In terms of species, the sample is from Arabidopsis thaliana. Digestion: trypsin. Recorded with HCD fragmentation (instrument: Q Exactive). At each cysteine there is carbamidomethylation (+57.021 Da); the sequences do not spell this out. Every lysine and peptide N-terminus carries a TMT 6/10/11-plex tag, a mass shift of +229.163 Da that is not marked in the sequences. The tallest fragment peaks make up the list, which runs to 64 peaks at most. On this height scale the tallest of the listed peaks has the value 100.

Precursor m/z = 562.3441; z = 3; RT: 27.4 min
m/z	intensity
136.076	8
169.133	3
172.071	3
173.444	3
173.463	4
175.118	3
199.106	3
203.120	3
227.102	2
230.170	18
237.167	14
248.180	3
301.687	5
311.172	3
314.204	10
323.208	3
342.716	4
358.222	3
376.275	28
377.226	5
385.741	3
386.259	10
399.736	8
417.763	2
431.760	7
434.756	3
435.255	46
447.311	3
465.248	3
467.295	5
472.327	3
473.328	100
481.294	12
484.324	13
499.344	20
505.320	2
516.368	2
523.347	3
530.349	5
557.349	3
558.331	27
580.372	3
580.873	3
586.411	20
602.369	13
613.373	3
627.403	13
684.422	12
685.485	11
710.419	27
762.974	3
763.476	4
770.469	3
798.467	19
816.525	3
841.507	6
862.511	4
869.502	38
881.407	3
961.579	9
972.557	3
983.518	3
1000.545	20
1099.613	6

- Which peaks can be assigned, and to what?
  y1 +K 376.28
y2 +P 473.33
y2²⁺ 237.17
y3 +L 586.41
y4 +V 685.49
y5 +M 816.53
b2 +GV 386.26
b3 +L 499.34
b4 +Q 627.40
b5 +G 684.42
b6 +N 798.47
b7 +A 869.50
b8 +M 1000.55
b9 +V 1099.61
b8-NH3 983.52
a6 770.47
a7 841.51
internal GN 172.07
intact tag 230.17

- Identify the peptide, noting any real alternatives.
  GVLQGNAMVLPK
How sure: 99%

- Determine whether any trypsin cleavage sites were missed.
  The peptide contains none.

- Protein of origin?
  12S seed storage protein CRC (CRC, Q96318), residues 385 to 396; it is shared, with other genes numbering 2.

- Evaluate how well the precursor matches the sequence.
  Error -0.4 ppm vs. calculated m/z 562.3443.